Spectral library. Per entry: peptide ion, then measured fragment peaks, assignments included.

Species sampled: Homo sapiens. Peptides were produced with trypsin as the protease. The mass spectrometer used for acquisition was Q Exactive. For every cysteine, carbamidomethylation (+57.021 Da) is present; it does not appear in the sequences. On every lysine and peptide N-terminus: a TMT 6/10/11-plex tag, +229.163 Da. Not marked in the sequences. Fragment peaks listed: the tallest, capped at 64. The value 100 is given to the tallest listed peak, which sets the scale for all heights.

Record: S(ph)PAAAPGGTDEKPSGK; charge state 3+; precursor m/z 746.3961
110.071 (9)
115.086 (4)
141.102 (6)
155.125 (6)
156.123 (4)
169.097 (11)
173.149 (39)
175.156 (18)
186.152 (12)
188.159 (6)
196.107 (5)
229.166 (4)
230.170 (100) tag ion
240.134 (17) PAA internal
248.180 (12)
289.206 (7)
295.139 (6)
299.191 (53)
311.170 (4) PAAA internal
317.202 (13)
353.172 (4)
364.170 (4)
366.176 (10)
369.173 (6) a(1)
376.275 (12) y(1)
397.167 (24) b(1)
428.178 (5) PGGTD internal
433.296 (7) y(2)
467.282 (4) b(3)-H3PO4
473.328 (7)
487.305 (7)
487.823 (14) y(5)^2+
520.329 (7) y(3)
537.264 (4) a(3)
538.319 (7) b(4)-H3PO4
543.339 (5) y(6)-H2O^2+
552.343 (18) y(6)^2+
556.327 (10)
565.258 (5) b(3)
599.370 (4) y(4)-H2O
609.355 (6) b(5)-H3PO4
617.380 (51) y(4)
627.365 (10)
636.292 (8) b(4)
697.374 (6)
707.332 (5) b(5)
713.736 (7) precursor-H3PO4^3+
717.401 (6) y(10)^2+
719.740 (11)
756.919 (8) y(11)-H2O^2+
765.928 (42) y(11)^2+
801.450 (7) y(12)^2+
820.521 (5)
886.482 (6)
914.474 (11)
921.008 (5) y(15)^2+
949.562 (6)
985.516 (4)
993.044 (4)
1001.553 (4)
1103.682 (4) y(6)
1374.723 (7)
1376.729 (10)
1530.848 (13) y(11)
Confidence in the match: high, 99%

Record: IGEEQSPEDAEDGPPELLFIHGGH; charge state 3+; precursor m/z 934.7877
110.071 (54) imm. H
120.080 (21) imm. F
136.075 (10)
155.080 (14) GP internal
156.076 (57) y(1)
157.097 (10) SP-CO internal
159.076 (11) GE-CO internal
175.118 (16)
185.091 (14) SP internal
187.070 (12) GE internal
195.087 (27) y(2)-H2O
195.112 (13) PP internal
198.075 (25)
199.107 (33) PE-CO internal
213.097 (26) y(2)
227.102 (73) PE internal
230.169 (60) tag ion
234.098 (16)
240.097 (10)
243.133 (11) EL internal
252.108 (37) y(3)-H2O
254.809 (10)
270.119 (44) y(3)
314.134 (9) SPE internal
324.154 (22) PPE internal
340.185 (24) PEL internal
342.129 (90) PED internal
343.252 (18) b(1)
360.170 (10)
389.169 (12) y(4)-H2O
398.218 (14) FIH internal
400.274 (14) b(2)
402.604 (8)
407.177 (95) y(4)
409.244 (11)
413.168 (12) PEDA internal
429.161 (11) SPED internal
437.239 (12) PPEL internal
453.271 (11) PELL internal
501.324 (21) a(3)
520.263 (18) y(5)
529.316 (67) b(3)
600.339 (15) PELLF internal
601.302 (12)
630.368 (22) a(4)
657.235 (12) PEDAED internal
658.358 (75) b(4)
667.328 (26) y(6)
675.383 (12)
697.394 (14)
758.422 (36) a(5)
786.417 (100) b(5)
801.381 (13)
845.453 (32) a(6)
855.437 (40) b(6)-H2O
863.277 (9)
872.444 (9)
873.448 (91) b(6)
903.033 (11)
1119.595 (19) y(10)
1211.645 (10)
1214.568 (29) b(9)
2817.136 (14)
Confidence in the match: high, 99%

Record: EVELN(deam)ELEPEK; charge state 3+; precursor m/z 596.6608
136.076 (52)
158.092 (10)
172.097 (7)
173.128 (7)
175.119 (13)
176.160 (6)
181.097 (5)
187.071 (19)
199.108 (12) EP-CO internal
200.091 (8)
201.123 (7) VE-CO internal
209.092 (4) EP-H2O internal
215.114 (5)
215.139 (5) EL-CO internal
227.102 (7) EP internal
229.101 (4)
229.118 (7) VE internal
230.170 (38) tag ion
232.140 (28)
235.144 (11)
243.134 (6) EL internal
245.076 (11) N(deam)E internal
257.112 (11)
270.144 (10)
301.689 (14) y(3)^2+
304.129 (11)
326.146 (7)
331.217 (8) a(1)
332.123 (9)
344.156 (4)
359.212 (31) b(1)
361.183 (7)
376.275 (84) y(1)
386.156 (13)
403.197 (20)
430.286 (9) a(2)
431.192 (7)
447.313 (10)
458.281 (26) b(2)
474.267 (5)
475.345 (5)
477.323 (11)
487.307 (11) y(2)-H2O
489.359 (6)
505.318 (43) y(2)
559.329 (10) a(3)
560.398 (5)
561.299 (15)
576.392 (10)
587.323 (68) b(3)
602.370 (81) y(3)
630.319 (5)
648.330 (53)
672.413 (6) a(4)
689.480 (5)
690.478 (9)
700.407 (21) b(4)
713.402 (9) y(4)-H2O
731.412 (7) y(4)
761.414 (29)
815.434 (100) b(5)
916.481 (16) a(6)
944.476 (57) b(6)
1057.559 (4) b(7)
Confidence in the match: high, 99%

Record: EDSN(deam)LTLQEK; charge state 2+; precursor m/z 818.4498
110.071 (3)
112.086 (3)
116.070 (3)
136.075 (5)
158.092 (5)
175.118 (20)
175.156 (6)
176.159 (10)
188.159 (13)
195.076 (2)
229.166 (2)
230.170 (100) tag ion
248.180 (4)
272.171 (9)
301.243 (4)
315.259 (5)
329.238 (4)
331.218 (8) a(1)
343.253 (3)
359.212 (11) b(1)
376.275 (35) y(1)
458.279 (5)
463.306 (4)
473.328 (4)
474.238 (24) b(2)
478.225 (3)
505.317 (13) y(2)
533.277 (4) a(3)
534.344 (5)
561.270 (7) b(3)
571.384 (5)
579.281 (9)
604.314 (6)
616.350 (3) y(3)-NH3
633.375 (11) y(3)
647.429 (3)
658.359 (3)
676.296 (44) b(4)
731.377 (4)
746.460 (4) y(4)
776.471 (2)
789.379 (9) b(5)
809.435 (3) precursor-H2O^2+
816.428 (3)
847.506 (6) y(5)
860.416 (2)
872.418 (5) b(6)-H2O
890.430 (8) b(6)
915.496 (3)
916.492 (3)
960.588 (15) y(6)
989.457 (5)
1003.510 (3) b(7)
1102.540 (3)
1131.572 (5) b(8)
1162.648 (5) y(8)
1173.583 (3)
1260.610 (4) b(9)
1293.603 (3)
1406.699 (3)
1461.727 (2)
1477.738 (9)
1478.748 (11)
1479.733 (4)
Confidence in the match: high, 99%